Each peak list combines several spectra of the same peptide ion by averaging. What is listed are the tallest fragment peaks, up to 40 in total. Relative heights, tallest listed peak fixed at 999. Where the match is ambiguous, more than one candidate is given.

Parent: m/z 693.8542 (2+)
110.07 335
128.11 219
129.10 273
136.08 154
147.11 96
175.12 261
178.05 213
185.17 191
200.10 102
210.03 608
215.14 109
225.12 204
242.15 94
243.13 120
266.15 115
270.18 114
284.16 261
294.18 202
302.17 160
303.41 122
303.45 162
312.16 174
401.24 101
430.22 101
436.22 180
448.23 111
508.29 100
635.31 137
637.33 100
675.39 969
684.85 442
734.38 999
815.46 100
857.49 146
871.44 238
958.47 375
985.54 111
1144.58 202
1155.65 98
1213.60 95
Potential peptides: {"LS(ac)SVSHPEYIGR": 0.99}
Elemental formula: C61H95N17O20; Calculated mass: 1385.6939 Da; Matched intensity: 48%; Bonds covered: 7 of 11; Protein match: Uncharacterized protein YbiB (ybiB, P30177); Position in protein: 199-210; Organism: Escherichia coli; Order not fixed by the main ion series: L1-S2, S3-V4, Y9-G11
Assignments: H immonium (110.07) | Y immonium (136.08) | y1 (175.12) | a2 (215.14) | b2-H2O (225.12) | b2 (243.13) | a3 (302.17) | b3-H2O (312.16) | y7^2+ (436.22) | y4 (508.29) | b6-H2O (635.31) | y5 (637.33) | precursor-H2O^2+ (684.85) | y6 (734.38) | y7 (871.44) | y8 (958.47) | y10 (1144.58)

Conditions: Species: Escherichia coli. Which fragmentation method? HCD.